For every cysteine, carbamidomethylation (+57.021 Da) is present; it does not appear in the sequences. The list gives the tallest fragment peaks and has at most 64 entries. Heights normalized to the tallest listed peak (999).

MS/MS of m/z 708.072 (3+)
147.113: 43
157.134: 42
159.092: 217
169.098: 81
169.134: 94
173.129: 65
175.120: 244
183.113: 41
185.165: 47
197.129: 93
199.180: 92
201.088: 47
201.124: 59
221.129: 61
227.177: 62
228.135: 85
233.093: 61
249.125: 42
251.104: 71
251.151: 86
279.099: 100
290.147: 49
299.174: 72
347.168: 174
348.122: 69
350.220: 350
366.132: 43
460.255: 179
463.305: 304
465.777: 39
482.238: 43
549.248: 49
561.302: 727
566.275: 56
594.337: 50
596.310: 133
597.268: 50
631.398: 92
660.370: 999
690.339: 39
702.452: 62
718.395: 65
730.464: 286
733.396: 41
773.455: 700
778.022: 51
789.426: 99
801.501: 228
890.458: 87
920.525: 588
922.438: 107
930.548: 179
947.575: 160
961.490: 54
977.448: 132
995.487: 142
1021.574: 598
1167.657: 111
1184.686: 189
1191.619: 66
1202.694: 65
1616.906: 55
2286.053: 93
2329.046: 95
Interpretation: not identified
Measured neutral mass: 2121.194 Da

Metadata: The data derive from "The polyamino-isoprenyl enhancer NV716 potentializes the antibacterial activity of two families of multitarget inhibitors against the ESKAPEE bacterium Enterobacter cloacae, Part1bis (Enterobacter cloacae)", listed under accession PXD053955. The analysed material came from Enterobacter cloacae. Sample conditions: strain: ATCC 23355; material: cell lysate; extract: streptavidin enrichment of click-labelled proteins. Protease: trypsin. Which instrument? Q Exactive Plus. Charge deconvolution was applied to those fragments whose charge was readable.